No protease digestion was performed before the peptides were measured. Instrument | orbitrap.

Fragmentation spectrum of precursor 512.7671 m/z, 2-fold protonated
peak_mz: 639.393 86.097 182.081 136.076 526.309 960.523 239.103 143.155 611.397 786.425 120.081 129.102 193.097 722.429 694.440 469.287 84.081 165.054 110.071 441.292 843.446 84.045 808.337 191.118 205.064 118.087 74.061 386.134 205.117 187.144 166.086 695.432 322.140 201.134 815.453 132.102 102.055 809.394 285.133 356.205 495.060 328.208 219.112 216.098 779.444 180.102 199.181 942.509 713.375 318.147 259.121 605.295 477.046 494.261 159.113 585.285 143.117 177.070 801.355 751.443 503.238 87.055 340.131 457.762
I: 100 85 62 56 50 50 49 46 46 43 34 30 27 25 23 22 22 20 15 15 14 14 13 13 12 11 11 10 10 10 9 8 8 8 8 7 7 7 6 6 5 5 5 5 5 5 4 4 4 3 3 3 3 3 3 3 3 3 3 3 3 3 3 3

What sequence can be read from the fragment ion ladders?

Precursor neutral mass is 1023.520 Da (m/z 512.7671, charge state 2+).

y series from the C-terminal end, starting value H2O + H+ (19.018):
y1 182.081: +163.063 = Y
y2 239.103: +57.022 = G
y3 386.134: +147.031 = M(+15.99)
MH+ - last y ion: 638.39 = an unassigned stretch

Series: b; read from: N-terminus; start: a proton (1.007):
b? 356.205: +355.198 = an unassigned stretch
b? 469.287: +113.082 = L/I
b? 526.309: +57.022 = G
b? 639.393: +113.084 = L/I
b? 786.425: +147.032 = M(+15.99)
b? 843.446: +57.021 = G
How far from the last b ion to MH+ minus water? 163.07 = Y

That gives <gap 355.198>LGLM(+15.99)GY; these steps do not settle the rest. Leu and Ile weigh the same, so both are written L.

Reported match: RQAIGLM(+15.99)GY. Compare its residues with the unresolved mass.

The gap of 355.198 is RQA, calculated 355.197.
Whole peptide: calculated 1023.517 Da, measured 1023.520.

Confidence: almost certain
Matched peaks: {"84.05": "Imm-Q-NH3", "86.10": "Imm-L/I", "136.08": "Imm-Y", "177.07": "M(+15.99)G-CO internal", "182.08": "y1", "205.06": "M(+15.99)G internal", "239.10": "y2", "318.15": "GLM(+15.99) internal", "322.14": "y3-CH4SO", "328.21": "a3", "356.21": "b3", "386.13": "y3", "441.29": "a4", "469.29": "b4", "526.31": "b5", "611.40": "a6", "639.39": "b6", "722.43": "b7-CH4SO", "786.43": "b7", "815.45": "a8", "843.45": "b8"}